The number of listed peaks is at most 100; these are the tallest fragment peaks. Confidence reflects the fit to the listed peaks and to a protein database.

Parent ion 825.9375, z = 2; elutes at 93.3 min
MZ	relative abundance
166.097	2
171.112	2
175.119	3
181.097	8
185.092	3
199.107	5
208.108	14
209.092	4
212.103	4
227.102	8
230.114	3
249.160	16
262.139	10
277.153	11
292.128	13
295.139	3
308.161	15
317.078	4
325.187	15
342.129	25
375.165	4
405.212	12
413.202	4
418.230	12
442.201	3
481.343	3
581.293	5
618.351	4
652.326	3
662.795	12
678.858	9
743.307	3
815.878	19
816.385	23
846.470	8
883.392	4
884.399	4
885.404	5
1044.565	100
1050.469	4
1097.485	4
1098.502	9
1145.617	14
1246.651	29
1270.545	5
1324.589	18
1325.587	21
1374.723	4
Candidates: {"IYQTTPTEVTQITR": "99%"}
Mods: none | Monoisotopic mass: 1649.8625 Da | Precursor mass error: -1.2 ppm | Share of listed intensity explained: 48% | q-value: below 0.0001 | Source protein: Putative 2C-like protein phosphatase (PA4673.14, C6JW52) | Location: 153-166
Fragment ions: {"int TP-CO": 171.112, "y1": 175.119, "int TP-H2O": 181.097, "int TP": 199.107, "int QT-H2O": 212.103, "int QT": 230.114, "a2": 249.160, "b2": 277.153, "int YQ": 292.128, "b3": 405.212, "y5": 618.351, "y12-H2O(2+)": 678.858, "y7": 846.470, "y9": 1044.565, "y10": 1145.617, "y11": 1246.651, "y12": 1374.723}
Looks chimeric with: QPVPEDVC(+57.02)AAYGVDK (2+), giving y2 262.139, b3 325.187, y4 418.230, y5 581.293, y6 652.326, y8 883.392, y10 1097.485

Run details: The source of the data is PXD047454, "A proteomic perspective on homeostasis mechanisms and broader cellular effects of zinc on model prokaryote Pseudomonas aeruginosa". Taxon: Pseudomonas aeruginosa PAO1. Sample conditions: material: cells; medium: M9 minimal medium; time: 16 h (mid-log phase). Proteins were proteolysed with trypsin. Instrument: Q Exactive.